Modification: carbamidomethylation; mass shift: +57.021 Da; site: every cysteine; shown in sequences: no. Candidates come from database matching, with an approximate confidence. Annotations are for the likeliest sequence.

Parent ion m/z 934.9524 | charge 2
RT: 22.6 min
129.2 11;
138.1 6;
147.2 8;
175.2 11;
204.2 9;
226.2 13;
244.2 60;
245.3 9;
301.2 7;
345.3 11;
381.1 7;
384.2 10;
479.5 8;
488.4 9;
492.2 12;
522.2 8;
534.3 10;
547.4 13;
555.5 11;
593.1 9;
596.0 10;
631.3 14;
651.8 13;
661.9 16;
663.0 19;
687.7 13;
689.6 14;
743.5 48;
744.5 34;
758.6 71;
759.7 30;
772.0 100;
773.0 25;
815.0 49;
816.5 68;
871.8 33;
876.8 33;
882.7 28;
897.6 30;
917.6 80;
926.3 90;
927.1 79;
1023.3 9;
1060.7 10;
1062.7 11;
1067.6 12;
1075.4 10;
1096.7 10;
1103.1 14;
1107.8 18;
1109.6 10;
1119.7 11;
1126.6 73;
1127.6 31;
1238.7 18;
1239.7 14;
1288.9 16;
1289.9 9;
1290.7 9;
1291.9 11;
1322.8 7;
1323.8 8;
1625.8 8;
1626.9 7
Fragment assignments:
* 147.2 = y_1 +K
* 244.2 = y_2 +P
* 345.3 = y_3 +T
* 547.4 = y_5 +TT
* 743.5 = y_7 +PV
* 772.0 = y_14++
* 384.2 = b_4
* 1126.6 = b_10
* 1322.8 = b_12 +PV
* 661.9 = b_12++
* 1625.8 = b_15 +TTT
* 129.2 = y_1-H2O
* 226.2 = y_2-H2O
* 1109.6 = b_10-NH3
* 926.3 = precursor-H2O++
* 1127.6 = b_10 13C
* 1626.9 = b_15 13C
Best hit: NPDGVQRDEDPVTTTPK (prob. 0.99)
Elemental formula: C77H125N23O31 | Precursor error: -0.5 ppm | Bond coverage: 7 of 16 | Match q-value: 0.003 | Measured neutral mass: 1867.890 Da

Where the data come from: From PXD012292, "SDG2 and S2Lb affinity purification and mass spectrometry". The sample was sourced from Arabidopsis thaliana. Affinity purification-mass spectrometry was used to identify proteins interacting with the Arabidopsis histone H3K4 methyltransferase SDG2 and the COMPASS-like subunit S2Lb. Immunoprecipitates from myc-SDG2 and S2Lb-GFP expressing seedlings were compared with wild-type seedling controls across biological replicates. Sample conditions: material: seedlings; time: 10 days old. Proteolytic enzyme: trypsin. Note that the instrument was Orbitrap Fusion. Low-resolution MS/MS; allow 0.5 m/z on fragment masses.